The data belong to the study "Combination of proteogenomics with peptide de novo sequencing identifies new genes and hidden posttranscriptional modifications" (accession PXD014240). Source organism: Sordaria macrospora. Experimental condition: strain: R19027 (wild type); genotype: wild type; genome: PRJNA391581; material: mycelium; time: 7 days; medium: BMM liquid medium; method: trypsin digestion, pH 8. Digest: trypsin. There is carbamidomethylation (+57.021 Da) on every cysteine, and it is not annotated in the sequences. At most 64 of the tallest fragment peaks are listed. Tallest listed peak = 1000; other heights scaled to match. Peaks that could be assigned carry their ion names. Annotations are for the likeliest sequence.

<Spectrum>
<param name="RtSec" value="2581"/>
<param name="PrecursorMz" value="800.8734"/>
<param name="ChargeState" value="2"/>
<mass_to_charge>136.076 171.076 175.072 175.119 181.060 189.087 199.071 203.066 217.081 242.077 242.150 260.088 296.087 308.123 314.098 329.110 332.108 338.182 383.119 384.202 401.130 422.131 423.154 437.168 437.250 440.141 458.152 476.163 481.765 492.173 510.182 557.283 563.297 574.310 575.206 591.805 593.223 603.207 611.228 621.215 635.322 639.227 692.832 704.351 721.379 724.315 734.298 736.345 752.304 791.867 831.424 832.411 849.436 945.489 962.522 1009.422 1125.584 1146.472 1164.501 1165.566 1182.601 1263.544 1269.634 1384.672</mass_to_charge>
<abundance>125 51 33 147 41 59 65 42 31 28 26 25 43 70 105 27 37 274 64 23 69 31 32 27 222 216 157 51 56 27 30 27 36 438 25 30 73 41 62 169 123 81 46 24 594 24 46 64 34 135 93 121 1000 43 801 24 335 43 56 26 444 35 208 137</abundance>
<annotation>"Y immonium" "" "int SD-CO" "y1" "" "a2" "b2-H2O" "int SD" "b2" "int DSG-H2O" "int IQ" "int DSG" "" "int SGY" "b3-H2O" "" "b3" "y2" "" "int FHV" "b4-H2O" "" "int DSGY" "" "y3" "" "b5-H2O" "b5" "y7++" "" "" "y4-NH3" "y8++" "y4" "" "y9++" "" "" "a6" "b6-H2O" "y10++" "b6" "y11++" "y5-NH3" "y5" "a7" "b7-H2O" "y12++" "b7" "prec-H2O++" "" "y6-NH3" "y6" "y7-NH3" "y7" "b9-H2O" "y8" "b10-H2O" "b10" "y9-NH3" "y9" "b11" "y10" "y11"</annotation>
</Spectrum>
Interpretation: ESDSGYIQFHVYR
Assignment confidence: 0.99
Runners-up: none found
Modifications: none | Chemical formula: C72H101N19O23 | Calculated monoisotopic mass: 1599.7318 Da | Mass error: +0.3 ppm | Bond coverage: 12 of 12 | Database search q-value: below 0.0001 | Source protein: Presequence protease, mitochondrial (SMACR_03974, A0A8S9A2H5) | Residues: 865-877 | Measured neutral mass: 1599.732 Da